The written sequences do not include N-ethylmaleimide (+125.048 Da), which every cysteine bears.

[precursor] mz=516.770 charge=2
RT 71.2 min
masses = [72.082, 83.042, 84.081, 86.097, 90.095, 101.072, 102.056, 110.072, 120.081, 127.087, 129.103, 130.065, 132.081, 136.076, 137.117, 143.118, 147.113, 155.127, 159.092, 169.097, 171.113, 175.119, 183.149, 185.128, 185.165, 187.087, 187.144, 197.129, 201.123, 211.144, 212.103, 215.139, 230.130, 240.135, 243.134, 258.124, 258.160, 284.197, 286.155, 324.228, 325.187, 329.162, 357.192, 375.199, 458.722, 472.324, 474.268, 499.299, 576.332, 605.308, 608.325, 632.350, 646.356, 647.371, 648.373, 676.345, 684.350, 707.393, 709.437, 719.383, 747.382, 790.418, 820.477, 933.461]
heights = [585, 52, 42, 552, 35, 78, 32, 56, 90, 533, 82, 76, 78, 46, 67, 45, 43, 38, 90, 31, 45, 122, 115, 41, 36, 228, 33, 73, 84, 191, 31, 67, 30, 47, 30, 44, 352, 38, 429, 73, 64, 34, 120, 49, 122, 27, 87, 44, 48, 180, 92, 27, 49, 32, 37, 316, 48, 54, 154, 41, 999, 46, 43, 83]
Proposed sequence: VWAAMVAER (0.99)
Chemical formula: C46H73N13O12S
Calculated mass: 1031.5222 Da
Intensity explained: 50%
Precursor neutral mass: 1031.525 Da
Stretches of unproven order: A7-E8
Assigned peaks: 175.12 y1, 375.20 y3, 474.27 y4, 605.31 y5, 676.35 y6, 747.38 y7, 933.46 y8, 286.16 b2, 357.19 b3, 458.72 y8-NH3++, 258.16 a2, 143.12 int. VA-CO, 171.11 int. VA, 230.13 int. WA-CO, 258.12 int. WA, 329.16 int. WAA, 72.08 imm(V), 102.06 imm(E), 159.09 imm(W)

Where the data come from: Species: Drosophila melanogaster. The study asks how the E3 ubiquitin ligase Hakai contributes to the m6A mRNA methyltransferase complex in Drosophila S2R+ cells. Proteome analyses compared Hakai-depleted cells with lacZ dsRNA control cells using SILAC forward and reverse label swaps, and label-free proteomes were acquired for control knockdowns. Protease used: trypsin. Instrument: Q Exactive Plus; fragmentation: HCD.